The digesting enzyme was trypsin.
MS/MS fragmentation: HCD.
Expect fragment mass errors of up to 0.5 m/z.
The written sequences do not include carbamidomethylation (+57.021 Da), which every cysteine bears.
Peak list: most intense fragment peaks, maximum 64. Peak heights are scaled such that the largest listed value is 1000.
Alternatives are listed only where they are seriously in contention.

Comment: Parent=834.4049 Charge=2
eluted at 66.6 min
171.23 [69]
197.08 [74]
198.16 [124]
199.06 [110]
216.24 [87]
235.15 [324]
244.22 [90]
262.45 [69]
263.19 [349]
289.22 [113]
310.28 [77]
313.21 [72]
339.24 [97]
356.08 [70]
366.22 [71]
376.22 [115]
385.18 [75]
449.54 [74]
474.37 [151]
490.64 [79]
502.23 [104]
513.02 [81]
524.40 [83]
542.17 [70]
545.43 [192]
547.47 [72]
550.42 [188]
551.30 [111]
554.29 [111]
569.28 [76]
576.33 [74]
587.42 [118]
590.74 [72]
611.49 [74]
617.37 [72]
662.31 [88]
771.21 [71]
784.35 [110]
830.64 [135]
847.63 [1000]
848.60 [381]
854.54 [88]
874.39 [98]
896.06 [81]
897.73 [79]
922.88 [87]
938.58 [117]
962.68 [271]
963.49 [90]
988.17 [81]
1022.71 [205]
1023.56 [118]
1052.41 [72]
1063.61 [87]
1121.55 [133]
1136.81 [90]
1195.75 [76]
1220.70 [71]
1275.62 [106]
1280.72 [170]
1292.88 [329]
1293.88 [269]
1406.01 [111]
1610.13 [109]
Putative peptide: VYIDNTDPTVNFNR (very high, 99%)
Mods: none
Formula: C73H110N20O25
Calculated monoisotopic mass: 1666.7951 Da
Precursor mass error: +0.1 ppm
Intensity explained: 47%
Backbone bonds with an ion: 7 of 13
Taxon: Deinococcus radiodurans
Assignments: a2 at 235.15, b2 at 263.19, y2 at 289.22, b3 at 376.22, y4 at 550.42, b5-H2O at 587.42, y7-NH3 at 830.64, y7 at 847.63, y7 isotope at 848.60, y8 at 962.68, y8 isotope at 963.49, y9 at 1063.61, y11-NH3 at 1275.62, y11 at 1292.88, y11 isotope at 1293.88, y12 at 1406.01